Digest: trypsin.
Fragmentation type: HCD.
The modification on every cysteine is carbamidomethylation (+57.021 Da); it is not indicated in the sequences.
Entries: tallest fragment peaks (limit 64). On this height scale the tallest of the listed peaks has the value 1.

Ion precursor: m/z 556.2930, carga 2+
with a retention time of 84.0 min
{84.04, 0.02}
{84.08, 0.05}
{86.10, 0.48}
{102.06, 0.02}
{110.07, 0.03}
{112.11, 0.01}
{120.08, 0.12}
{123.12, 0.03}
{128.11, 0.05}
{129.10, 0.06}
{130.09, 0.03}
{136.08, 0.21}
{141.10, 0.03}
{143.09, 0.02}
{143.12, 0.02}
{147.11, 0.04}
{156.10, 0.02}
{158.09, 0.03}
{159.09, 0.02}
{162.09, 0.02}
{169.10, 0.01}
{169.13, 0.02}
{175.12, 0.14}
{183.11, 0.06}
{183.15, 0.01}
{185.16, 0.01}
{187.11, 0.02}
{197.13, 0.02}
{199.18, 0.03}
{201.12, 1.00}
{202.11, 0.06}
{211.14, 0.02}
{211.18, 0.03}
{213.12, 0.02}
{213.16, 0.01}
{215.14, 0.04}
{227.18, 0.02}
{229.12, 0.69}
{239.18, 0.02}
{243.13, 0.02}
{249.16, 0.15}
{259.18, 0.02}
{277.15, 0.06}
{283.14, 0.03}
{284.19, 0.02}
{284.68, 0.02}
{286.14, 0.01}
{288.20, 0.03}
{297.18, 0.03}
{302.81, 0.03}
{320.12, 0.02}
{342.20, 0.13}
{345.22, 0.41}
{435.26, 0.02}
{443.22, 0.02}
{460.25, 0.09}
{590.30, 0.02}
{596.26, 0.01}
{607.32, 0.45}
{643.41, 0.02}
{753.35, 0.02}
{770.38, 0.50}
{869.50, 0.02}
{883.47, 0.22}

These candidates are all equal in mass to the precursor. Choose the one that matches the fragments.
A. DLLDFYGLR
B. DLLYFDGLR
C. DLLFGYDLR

Candidate B, DLLYFDGLR.

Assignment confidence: firm, 99%
Peak annotations: 201.12 (a2+), 229.12 (b2+), 770.38 (y6+), 86.10 (immonium L/I), 607.32 (y5+), 345.22 (y3+), 883.47 (y7+), 136.08 (immonium Y), 249.16 (int. LY-CO), 175.12 (y1+), 342.20 (b3+), 120.08 (immonium F), 460.25 (y4+), 277.15 (int. LY), 158.09 (y1-NH3+), 199.18 (int. LL-CO), 288.20 (y2+), 590.30 (y5-NH3+), 443.22 (y4-NH3+), 753.35 (y6-NH3+), 227.18 (int. LL), 320.12 (int. FDG), 286.14 (int. DGL)